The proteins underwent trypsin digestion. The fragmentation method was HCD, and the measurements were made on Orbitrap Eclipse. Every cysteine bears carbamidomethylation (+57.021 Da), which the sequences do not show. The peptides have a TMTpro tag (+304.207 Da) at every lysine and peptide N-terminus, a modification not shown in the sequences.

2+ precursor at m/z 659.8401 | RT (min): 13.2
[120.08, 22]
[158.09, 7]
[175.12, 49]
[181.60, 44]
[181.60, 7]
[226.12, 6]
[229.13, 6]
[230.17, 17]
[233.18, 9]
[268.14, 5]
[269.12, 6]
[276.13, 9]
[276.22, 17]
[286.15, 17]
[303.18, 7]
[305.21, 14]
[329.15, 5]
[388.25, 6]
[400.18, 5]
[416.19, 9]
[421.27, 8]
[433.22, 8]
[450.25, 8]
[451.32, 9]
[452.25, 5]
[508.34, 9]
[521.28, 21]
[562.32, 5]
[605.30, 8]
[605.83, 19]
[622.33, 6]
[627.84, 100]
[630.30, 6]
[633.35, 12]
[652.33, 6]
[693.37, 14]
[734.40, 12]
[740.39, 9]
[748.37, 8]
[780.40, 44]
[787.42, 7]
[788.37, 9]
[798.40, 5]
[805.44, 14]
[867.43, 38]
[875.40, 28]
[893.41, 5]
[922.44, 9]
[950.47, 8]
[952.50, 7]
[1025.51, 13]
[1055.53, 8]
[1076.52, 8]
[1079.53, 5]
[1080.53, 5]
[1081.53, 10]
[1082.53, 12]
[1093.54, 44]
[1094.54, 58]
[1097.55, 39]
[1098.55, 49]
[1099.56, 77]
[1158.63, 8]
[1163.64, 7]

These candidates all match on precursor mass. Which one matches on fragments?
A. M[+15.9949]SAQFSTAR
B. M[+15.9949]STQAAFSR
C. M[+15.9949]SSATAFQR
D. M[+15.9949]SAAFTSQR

C

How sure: near certain, 99%
Peak assignments:
y1+: 175.12
y2+: 303.18
y3+: 450.25
y4+: 521.28
y5+: 622.33
y6+: 693.37
y7+: 780.40
y8+: 867.43
b1+: 452.25
b5+: 798.40
y1-NH3+: 158.09
y2-NH3+: 286.15
y3-NH3+: 433.22
y5-NH3+: 605.30
b3-CH4SO+: 562.32
b4-CH4SO+: 633.35
b5-CH4SO+: 734.40
b6-CH4SO+: 805.44
b7-CH4SO+: 952.50
p-CH4SO++: 627.84
Imm-F: 120.08
tag ion: 305.21